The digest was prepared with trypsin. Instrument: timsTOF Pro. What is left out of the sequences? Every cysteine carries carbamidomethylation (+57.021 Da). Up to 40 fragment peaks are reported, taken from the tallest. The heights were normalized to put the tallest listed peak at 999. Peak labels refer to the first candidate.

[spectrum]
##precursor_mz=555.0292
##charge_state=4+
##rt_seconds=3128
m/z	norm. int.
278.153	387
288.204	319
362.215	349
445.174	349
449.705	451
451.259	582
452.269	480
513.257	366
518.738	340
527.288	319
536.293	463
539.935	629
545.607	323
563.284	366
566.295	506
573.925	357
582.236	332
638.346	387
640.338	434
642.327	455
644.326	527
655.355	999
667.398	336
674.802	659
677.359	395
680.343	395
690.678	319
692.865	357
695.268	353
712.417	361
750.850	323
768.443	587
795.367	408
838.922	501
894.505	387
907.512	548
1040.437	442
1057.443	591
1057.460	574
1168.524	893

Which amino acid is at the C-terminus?
Arginine, written R.

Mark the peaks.
ion	m/z
y2	288.204
y3	451.259
y4	566.295
y5	680.343
y6	795.367
y8	1057.460
y10(2+)	674.802
b7	655.355
b8	768.443
b14(3+)	513.257
y8-NH3	1040.437
y9-NH3	1168.524

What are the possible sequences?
{"GGQIKGNITYKFDDNDYLR": 0.99}

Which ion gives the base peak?
The signal at m/z 655.355 is annotated b7: the first 7 residues (GGQIKGN), charge 1+.